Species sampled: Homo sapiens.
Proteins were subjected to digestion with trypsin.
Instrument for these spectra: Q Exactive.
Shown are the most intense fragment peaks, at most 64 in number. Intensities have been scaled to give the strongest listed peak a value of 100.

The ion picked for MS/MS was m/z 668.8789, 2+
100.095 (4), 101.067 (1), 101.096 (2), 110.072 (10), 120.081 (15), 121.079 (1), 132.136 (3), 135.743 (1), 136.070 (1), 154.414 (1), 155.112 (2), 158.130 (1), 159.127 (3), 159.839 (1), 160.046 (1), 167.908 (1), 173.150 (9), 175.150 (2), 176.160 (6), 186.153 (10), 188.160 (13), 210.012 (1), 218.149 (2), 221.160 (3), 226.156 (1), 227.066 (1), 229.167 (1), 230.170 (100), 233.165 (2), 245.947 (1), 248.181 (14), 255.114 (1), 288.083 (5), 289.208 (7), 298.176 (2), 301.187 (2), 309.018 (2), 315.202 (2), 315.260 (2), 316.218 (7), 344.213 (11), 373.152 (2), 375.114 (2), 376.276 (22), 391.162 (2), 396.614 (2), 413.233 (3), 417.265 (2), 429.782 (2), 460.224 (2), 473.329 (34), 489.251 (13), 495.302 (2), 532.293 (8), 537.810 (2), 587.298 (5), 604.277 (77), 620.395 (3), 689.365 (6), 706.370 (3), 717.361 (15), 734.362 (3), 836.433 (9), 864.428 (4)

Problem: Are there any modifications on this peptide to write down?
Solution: Yes, this peptide carries a TMT 6/10/11-plex tag on the N-terminus and a TMT 6/10/11-plex tag on K8.

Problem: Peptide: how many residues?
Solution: Residues: 8.

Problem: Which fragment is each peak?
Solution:
immonium F 120.081
tag ion 230.170
internal GDD 288.083
a1 289.208
y1 376.276
y2 473.329
b3 489.251
b4 604.277
y3 620.395
a5 689.365
b5 717.361
a6 836.433
b6 864.428

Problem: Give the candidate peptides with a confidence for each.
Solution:
  [+229.1629]-SGDDLFPK[+229.1629] | 0.98

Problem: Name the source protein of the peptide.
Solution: Aldo-keto reductase family 1 member B10 (AKR1B10, O60218), residues 118 to 125.